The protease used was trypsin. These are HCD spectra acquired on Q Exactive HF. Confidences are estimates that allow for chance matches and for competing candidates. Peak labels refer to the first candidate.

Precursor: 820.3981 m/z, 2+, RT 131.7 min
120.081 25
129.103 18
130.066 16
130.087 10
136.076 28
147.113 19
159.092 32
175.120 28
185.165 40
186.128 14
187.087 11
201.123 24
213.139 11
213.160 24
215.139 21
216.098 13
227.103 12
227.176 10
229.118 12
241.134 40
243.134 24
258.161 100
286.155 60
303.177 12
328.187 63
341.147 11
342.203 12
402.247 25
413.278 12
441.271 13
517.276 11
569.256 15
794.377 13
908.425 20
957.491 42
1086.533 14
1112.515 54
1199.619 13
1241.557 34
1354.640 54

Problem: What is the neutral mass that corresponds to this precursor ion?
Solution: M = (m/z − 1.00728) × 2 = 1638.782 Da.

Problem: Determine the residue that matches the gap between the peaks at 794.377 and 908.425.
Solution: Peak-to-peak difference 114.048; matches asparagine (N), residue mass 114.043.

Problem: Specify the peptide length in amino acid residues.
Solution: 13 residues.

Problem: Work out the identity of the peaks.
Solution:
175.120: y1 +R
303.177: y2 +Q
402.247: y3 +V
517.276: y4 +D
794.377: y6 +NY
908.425: y7 +N
1112.515: y9 +GF
1241.557: y10 +E
1354.640: y11 +L
286.155: b2 +WV
258.161: a2
185.165: int(VL-CO)
213.160: int(VL)
215.139: int(LE-CO)
243.134: int(LE)
342.203: int(VLE)
120.081: immonium F
136.076: immonium Y
159.092: immonium W

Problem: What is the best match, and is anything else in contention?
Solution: WVLEGFNNYDVQR, high

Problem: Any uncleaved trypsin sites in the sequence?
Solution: None present.

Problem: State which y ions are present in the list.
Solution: y1, y2, y3, y4, y6, y7, y9, y10 and y11.

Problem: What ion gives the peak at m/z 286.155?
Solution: The peak at m/z 286.155 is b2: the first 2 residues (WV), charge 1+.